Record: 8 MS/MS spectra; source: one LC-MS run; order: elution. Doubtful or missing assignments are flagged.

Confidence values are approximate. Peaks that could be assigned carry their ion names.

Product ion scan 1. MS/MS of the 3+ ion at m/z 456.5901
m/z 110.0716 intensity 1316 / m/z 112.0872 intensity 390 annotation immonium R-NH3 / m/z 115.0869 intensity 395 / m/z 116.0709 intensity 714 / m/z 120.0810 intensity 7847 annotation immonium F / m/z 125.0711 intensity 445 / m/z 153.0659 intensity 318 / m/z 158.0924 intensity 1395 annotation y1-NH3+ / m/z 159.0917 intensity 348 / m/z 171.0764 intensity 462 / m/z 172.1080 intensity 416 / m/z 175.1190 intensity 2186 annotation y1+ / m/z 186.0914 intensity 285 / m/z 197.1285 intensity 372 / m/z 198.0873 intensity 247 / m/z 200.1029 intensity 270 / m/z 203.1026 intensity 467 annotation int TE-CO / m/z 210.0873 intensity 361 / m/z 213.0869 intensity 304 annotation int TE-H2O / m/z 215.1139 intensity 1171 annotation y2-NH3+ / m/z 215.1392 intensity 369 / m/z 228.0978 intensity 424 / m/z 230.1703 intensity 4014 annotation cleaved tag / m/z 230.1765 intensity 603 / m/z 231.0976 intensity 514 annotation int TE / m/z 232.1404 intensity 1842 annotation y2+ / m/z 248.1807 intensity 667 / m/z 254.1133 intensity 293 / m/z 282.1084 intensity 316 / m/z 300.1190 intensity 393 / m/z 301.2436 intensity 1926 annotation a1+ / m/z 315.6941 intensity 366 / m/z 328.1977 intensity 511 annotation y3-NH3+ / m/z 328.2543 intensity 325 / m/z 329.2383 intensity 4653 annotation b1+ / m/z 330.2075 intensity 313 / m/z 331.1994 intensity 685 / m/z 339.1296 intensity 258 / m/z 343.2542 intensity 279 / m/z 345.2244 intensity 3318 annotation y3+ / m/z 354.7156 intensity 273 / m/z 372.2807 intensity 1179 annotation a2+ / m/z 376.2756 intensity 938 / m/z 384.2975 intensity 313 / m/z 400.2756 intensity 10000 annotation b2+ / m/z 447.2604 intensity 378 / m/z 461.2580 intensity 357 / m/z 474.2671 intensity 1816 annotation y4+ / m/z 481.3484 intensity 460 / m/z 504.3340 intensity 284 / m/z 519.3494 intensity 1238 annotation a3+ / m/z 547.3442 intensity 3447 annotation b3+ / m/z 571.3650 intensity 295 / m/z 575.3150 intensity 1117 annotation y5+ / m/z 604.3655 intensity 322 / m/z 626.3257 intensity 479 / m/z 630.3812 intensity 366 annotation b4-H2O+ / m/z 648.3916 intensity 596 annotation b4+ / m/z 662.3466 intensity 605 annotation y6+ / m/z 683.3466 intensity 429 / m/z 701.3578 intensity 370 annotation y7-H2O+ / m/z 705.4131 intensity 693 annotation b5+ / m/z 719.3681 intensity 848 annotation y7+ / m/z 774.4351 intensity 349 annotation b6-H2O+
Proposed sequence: [TMT6plex]-VAFTGSTEIGR isolated at M+1 (confidence 99%)
Theoretical neutral mass: 1365.7455 Da | Intensity explained: 77%

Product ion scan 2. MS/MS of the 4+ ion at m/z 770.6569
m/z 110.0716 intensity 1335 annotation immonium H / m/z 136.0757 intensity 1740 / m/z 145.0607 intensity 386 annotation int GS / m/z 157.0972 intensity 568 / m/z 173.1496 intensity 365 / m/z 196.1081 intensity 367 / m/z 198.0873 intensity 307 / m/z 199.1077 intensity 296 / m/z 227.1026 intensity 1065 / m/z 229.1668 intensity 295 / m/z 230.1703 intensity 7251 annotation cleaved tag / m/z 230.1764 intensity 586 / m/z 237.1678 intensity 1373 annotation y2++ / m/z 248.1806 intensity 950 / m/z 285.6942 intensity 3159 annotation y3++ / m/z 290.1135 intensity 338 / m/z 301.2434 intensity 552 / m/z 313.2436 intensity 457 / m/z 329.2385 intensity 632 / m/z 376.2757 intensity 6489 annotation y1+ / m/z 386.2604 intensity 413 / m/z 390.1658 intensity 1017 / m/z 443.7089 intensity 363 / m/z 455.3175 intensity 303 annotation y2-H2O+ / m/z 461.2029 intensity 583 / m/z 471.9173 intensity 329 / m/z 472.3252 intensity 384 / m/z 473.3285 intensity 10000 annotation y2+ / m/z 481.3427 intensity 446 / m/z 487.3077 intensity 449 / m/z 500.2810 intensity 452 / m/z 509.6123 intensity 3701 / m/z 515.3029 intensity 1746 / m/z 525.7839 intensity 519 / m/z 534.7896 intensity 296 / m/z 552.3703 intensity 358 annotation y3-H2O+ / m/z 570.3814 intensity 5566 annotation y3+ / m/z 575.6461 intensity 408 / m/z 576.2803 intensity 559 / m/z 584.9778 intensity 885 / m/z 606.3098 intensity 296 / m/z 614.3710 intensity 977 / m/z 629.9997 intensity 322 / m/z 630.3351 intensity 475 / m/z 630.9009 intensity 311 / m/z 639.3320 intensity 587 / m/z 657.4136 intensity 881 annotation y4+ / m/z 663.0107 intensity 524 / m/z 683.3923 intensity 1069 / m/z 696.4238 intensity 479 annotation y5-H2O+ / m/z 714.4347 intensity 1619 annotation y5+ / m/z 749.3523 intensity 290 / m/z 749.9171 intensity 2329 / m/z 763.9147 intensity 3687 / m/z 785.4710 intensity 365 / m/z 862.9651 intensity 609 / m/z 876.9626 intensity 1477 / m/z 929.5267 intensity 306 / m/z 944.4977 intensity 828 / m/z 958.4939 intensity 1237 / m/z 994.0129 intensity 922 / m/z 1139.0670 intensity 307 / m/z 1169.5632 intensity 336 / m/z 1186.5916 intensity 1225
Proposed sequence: [TMT6plex]-LDREQQDEHILEVTVTDN[Deamidated]GSPPK[TMT6plex] (confidence 90%)
Theoretical neutral mass: 3078.5875 Da | Mass error: +3.6 ppm | Intensity explained: 50%

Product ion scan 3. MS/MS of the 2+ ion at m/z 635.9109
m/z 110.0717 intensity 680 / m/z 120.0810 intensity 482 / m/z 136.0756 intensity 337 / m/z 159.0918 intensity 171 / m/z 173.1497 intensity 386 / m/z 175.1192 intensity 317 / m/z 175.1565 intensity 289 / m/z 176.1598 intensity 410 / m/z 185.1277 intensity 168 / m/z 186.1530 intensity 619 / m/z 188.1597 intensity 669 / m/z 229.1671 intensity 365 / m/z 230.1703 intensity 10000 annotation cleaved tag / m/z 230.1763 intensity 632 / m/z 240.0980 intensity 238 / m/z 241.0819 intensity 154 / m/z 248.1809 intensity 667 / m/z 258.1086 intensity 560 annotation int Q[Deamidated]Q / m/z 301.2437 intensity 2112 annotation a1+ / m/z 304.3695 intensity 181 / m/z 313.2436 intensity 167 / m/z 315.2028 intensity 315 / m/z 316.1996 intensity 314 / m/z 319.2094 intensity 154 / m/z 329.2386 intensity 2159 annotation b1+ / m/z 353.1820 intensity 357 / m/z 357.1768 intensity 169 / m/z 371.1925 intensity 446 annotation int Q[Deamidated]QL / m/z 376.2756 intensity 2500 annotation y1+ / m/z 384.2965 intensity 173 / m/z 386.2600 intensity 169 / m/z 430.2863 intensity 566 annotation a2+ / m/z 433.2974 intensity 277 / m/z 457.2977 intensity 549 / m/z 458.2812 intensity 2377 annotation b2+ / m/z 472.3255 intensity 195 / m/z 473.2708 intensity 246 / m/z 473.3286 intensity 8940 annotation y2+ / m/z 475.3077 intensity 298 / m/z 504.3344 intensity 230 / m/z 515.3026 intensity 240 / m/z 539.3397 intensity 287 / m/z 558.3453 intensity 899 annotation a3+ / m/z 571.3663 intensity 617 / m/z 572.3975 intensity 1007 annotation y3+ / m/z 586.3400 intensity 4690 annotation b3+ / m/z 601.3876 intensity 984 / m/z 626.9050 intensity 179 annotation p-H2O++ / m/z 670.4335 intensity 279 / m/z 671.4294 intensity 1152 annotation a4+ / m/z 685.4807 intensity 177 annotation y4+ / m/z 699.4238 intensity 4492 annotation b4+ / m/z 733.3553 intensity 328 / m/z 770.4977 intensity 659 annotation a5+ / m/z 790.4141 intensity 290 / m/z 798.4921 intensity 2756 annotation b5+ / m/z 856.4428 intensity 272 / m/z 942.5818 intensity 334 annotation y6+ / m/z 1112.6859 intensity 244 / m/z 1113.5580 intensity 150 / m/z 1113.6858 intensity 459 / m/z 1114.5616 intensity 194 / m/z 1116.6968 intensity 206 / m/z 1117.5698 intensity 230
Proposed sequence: [TMT6plex]-VQ[Deamidated]QLVPK[TMT6plex] (confidence 75%) / [TMT6plex]-VQQ[Deamidated]LVPK[TMT6plex] (confidence 20%)

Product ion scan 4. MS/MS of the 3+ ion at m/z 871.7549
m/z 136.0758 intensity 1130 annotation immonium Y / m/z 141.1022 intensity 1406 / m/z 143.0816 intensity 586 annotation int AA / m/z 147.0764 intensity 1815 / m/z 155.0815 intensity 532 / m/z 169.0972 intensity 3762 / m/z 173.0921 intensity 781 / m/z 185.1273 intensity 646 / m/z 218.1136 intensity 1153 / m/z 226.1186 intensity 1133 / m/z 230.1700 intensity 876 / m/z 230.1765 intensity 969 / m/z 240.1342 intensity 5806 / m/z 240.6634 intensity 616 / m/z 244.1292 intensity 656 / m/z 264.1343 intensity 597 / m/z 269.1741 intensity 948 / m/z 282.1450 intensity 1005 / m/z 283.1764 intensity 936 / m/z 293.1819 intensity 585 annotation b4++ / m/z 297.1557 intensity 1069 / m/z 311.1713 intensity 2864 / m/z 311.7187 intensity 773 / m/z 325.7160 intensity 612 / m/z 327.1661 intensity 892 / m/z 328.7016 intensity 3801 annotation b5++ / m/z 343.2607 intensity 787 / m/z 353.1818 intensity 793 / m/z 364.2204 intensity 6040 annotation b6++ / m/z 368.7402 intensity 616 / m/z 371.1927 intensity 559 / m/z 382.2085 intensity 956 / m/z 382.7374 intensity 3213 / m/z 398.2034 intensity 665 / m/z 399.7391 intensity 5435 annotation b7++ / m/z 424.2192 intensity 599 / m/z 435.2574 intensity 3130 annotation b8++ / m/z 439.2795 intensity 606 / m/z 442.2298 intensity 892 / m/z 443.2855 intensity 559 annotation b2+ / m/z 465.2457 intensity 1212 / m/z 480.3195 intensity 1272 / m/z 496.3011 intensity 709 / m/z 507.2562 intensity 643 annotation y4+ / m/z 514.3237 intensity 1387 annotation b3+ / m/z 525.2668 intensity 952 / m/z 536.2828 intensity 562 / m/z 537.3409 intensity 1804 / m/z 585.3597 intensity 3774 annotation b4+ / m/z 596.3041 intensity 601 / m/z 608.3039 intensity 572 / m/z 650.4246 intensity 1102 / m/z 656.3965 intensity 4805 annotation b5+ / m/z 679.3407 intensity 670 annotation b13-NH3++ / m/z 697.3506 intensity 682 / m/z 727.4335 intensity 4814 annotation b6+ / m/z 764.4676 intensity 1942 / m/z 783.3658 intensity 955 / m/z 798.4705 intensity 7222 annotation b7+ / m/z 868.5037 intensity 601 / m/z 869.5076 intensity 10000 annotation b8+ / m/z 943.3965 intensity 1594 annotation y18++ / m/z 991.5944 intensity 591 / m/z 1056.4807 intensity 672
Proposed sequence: [TMT6plex]-RGAAAAAAAM[Oxidation]ASETSGHQ[Deamidated]GYQGFR isolated at M+1 (confidence 40%) / [TMT6plex]-RGAAAAAAAM[Oxidation]ASETSGHQGYQ[Deamidated]GFR isolated at M+1 (confidence 15%)

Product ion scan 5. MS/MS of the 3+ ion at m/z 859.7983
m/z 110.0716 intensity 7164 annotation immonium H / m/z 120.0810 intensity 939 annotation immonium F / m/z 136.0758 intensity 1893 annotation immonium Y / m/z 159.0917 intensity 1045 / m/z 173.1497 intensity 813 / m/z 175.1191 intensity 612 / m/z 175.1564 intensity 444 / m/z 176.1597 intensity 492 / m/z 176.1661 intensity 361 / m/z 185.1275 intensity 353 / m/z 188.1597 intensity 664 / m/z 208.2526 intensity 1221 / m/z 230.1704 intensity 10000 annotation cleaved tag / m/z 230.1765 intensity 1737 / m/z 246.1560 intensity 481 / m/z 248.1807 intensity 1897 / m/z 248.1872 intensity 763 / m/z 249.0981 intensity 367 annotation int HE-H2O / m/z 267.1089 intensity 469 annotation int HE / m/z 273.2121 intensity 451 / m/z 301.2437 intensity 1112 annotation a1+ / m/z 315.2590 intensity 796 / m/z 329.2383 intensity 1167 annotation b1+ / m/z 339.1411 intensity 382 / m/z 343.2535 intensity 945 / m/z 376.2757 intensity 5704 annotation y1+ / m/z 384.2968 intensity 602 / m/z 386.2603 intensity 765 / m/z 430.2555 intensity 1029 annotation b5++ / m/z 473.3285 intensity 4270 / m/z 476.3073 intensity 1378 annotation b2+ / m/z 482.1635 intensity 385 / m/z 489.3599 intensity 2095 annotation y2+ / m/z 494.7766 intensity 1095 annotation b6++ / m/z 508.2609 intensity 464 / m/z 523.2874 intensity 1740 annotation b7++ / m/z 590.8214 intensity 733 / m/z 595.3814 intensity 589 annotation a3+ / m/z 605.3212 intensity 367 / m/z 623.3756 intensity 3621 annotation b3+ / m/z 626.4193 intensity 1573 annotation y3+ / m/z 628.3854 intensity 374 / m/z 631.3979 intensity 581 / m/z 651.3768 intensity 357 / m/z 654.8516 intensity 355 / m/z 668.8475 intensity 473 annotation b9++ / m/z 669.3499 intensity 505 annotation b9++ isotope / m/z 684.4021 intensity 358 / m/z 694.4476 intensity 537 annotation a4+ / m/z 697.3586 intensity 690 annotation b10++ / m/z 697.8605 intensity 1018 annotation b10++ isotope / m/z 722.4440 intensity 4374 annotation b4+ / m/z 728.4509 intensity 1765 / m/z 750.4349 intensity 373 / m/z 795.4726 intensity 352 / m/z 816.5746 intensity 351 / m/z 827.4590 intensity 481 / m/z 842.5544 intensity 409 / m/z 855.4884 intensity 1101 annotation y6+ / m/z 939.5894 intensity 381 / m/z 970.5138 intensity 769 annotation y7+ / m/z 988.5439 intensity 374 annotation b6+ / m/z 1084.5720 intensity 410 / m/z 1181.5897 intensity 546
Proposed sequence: [TMT6plex]-VFFVHEGYQGLVDGGDHIK[TMT6plex] isolated at M+2 (confidence 99%)
Theoretical neutral mass: 2574.3637 Da | Intensity explained: 65%

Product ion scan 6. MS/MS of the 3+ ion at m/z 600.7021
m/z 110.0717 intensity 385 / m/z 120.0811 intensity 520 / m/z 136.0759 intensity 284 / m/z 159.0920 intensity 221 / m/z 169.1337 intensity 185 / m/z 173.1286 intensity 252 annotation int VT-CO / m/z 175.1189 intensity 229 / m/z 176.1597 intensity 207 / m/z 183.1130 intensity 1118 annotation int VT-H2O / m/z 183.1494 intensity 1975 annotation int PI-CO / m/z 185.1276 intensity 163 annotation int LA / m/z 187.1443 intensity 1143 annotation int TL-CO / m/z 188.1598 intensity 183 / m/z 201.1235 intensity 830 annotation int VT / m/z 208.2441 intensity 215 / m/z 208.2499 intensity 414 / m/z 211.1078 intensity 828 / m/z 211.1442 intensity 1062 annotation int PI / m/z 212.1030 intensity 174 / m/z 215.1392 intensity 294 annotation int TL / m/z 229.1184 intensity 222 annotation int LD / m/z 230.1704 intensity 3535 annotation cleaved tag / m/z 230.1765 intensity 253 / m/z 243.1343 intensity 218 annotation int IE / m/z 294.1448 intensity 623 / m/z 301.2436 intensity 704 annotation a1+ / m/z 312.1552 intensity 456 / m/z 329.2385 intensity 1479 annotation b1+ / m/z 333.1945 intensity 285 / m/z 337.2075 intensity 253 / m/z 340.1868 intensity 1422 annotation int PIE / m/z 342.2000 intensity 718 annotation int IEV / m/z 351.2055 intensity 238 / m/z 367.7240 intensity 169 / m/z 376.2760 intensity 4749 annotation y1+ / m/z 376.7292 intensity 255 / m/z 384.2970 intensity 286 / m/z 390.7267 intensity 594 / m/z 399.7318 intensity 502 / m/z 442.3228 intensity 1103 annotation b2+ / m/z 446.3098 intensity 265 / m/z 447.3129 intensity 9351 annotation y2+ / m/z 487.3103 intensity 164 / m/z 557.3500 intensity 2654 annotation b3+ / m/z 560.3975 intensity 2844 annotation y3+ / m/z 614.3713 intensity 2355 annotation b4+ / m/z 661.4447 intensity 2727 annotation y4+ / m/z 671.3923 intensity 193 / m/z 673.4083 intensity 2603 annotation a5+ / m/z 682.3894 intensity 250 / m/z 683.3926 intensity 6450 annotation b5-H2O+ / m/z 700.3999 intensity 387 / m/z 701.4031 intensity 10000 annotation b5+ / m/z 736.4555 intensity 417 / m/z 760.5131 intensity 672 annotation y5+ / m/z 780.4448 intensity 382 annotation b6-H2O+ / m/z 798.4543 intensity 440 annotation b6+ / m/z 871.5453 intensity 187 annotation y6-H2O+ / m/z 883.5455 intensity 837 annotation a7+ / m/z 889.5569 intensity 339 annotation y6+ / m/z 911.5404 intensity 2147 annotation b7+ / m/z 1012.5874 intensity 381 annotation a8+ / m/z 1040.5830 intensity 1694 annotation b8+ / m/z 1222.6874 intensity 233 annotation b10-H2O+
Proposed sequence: [TMT6plex]-VLDGSPIEVTLAK[TMT6plex] (confidence 99%)
Theoretical neutral mass: 1799.0810 Da | Mass error: +1.9 ppm | Intensity explained: 88%

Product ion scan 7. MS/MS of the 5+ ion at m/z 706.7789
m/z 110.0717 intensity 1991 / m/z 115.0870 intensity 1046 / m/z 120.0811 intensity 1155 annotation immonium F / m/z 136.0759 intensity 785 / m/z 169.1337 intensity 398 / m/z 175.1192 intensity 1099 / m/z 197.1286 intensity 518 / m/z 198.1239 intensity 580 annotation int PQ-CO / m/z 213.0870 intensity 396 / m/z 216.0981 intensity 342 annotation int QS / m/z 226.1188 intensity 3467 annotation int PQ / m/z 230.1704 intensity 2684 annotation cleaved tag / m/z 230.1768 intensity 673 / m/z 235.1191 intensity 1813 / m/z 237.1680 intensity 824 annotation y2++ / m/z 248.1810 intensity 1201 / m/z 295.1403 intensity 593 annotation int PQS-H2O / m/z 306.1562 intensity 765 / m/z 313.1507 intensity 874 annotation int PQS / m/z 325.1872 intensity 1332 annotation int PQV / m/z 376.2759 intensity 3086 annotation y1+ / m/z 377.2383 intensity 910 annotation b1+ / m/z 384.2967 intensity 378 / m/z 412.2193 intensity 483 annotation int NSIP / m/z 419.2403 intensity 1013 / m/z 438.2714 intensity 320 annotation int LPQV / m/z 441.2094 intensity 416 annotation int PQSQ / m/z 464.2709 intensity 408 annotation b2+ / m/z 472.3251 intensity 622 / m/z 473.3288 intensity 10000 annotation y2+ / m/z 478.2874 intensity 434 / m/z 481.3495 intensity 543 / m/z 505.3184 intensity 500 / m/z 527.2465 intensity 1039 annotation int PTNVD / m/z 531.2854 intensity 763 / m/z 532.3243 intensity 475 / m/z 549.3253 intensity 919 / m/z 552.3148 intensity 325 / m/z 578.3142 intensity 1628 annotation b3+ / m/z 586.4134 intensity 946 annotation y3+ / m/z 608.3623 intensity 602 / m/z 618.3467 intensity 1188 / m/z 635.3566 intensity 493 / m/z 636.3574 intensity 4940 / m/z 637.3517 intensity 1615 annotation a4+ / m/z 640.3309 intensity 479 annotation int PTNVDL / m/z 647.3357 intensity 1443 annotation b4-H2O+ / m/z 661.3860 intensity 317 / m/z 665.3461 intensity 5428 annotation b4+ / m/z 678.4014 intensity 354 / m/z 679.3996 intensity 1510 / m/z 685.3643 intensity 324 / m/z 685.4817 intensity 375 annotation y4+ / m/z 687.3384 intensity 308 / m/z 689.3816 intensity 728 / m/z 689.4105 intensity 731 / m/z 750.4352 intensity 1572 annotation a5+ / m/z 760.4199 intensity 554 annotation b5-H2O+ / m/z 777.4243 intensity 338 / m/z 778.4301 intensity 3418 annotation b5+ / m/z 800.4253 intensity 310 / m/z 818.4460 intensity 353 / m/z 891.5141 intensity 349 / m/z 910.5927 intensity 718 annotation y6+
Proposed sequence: [TMT6plex]-FSNSIPQSQTGNSETATPTNVDLPQVIPK[TMT6plex] isolated at M+1 (confidence 90%)
Theoretical neutral mass: 3527.8513 Da | Intensity explained: 61%

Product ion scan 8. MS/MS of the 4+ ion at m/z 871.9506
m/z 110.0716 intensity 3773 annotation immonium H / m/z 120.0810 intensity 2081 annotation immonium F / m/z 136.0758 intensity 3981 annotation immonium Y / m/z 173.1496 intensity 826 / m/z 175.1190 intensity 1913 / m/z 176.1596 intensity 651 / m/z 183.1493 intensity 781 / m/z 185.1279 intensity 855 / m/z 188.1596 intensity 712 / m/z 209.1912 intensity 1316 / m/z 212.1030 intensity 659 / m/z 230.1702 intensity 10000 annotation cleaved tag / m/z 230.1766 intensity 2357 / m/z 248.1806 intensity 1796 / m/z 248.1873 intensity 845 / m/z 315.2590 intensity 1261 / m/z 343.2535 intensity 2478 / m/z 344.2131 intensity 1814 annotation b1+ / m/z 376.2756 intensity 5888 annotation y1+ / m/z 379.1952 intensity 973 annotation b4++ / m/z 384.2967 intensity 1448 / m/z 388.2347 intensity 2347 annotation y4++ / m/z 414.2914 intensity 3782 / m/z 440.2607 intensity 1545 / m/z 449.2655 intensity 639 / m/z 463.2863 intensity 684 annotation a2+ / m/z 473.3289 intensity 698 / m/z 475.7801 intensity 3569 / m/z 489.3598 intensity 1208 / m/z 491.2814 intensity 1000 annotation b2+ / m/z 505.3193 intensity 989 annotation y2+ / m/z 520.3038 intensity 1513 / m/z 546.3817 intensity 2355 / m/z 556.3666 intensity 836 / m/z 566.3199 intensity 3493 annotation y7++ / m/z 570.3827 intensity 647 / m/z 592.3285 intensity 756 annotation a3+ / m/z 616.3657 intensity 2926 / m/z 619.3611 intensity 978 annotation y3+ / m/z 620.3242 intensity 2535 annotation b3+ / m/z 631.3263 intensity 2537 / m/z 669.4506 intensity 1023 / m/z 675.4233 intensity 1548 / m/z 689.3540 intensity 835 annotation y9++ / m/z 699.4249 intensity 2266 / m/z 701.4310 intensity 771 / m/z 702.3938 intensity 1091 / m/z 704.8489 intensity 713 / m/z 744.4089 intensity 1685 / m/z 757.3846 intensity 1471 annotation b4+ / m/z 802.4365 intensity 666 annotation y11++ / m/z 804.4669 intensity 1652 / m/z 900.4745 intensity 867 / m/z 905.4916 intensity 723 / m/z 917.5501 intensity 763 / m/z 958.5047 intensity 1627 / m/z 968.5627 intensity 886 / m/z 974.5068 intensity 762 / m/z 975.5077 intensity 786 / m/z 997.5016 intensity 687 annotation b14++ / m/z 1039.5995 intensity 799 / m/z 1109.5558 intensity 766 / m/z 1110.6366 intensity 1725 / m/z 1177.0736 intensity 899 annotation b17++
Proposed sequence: [TMT6plex]-NFEHLNSDFDRYLLLMDLQDRNEK[TMT6plex] isolated at M+1 (confidence 99%)
Theoretical neutral mass: 3482.7658 Da | Intensity explained: 43%

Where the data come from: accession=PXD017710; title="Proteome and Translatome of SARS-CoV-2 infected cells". The sample under study is from Homo sapiens. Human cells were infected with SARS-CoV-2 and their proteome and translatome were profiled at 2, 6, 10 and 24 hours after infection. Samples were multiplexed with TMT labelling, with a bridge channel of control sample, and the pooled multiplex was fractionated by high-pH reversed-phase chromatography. The sample: run type: fraction series; material: cells; fraction: 5. The enzyme used for digestion was trypsin. Data were collected with HCD fragmentation on Q Exactive HF.